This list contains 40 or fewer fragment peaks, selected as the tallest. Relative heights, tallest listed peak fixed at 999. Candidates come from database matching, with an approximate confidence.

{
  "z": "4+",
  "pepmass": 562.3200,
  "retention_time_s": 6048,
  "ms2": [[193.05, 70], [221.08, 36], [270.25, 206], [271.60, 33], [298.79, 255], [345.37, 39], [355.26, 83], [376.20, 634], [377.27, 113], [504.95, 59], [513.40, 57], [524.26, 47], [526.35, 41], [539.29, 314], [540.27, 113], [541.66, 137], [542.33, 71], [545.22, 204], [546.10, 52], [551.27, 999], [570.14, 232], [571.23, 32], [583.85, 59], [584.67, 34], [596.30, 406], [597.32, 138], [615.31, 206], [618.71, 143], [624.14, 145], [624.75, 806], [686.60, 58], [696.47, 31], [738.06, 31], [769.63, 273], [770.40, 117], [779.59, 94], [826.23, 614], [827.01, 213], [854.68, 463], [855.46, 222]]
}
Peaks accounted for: {"376.20": "y1 +K[TMT6plex]", "539.29": "y2 +Y", "270.25": "y2 2+", "596.30": "y3 +G", "298.79": "y3 2+", "355.26": "y4 2+ +L", "738.06": "y11 2+", "769.63": "b12 2+", "826.23": "b13 2+ +L", "551.27": "b13 3+", "854.68": "b14 2+ +G", "570.14": "b14 3+", "624.75": "b15 3+ +Y", "377.27": "y1 13C", "540.27": "y2 13C", "597.32": "y3 13C"}
Suggested sequence: DDPSK[TMT6plex]PVHLTAFLGYK[TMT6plex] (90%)
Mods: a TMT 6/10/11-plex tag on K5 and a TMT 6/10/11-plex tag on K16
Chemical formula: C99[13C]8H166N22[15N]2O28
Calculated monoisotopic mass: 2245.2512 Da
Precursor error: -0.2 ppm
Matched intensity: 72%
Bonds covered: 5 of 15
Taxon: Homo sapiens
Measured neutral mass: 2245.251 Da
Order not fixed by the main ion series: D1-K5, P6-F12

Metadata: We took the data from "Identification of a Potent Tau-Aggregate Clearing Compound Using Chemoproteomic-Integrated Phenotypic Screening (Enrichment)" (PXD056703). The sample under study is from Homo sapiens. Sample details: strain: SH-SY5Y; material: cell lysate; extract: streptavidin enrichment of probe-labelled proteins. The protease here was trypsin. Fragment spectra were generated by CID and measured on Orbitrap Fusion Lumos. MS2 resolution: low (0.5 m/z tolerance).